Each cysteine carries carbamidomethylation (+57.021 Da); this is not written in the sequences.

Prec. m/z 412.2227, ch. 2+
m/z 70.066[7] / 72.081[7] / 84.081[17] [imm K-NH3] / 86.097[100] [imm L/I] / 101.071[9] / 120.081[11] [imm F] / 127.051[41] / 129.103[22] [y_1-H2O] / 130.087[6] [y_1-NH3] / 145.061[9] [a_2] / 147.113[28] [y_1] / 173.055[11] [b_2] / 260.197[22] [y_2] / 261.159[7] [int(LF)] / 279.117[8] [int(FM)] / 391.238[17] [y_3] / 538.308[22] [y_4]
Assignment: GDLFMLK (99%)
Formula: C38H62N8O10S
Calculated monoisotopic mass: 822.4310 Da
Precursor error: -0.1 ppm
Bonds covered: 5 of 6
Measured neutral mass: 822.431 Da

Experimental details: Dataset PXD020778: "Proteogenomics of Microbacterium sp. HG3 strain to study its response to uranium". The sample material stems from Microbacterium sp. The protease here was trypsin. Instrument for these spectra: Q Exactive HF.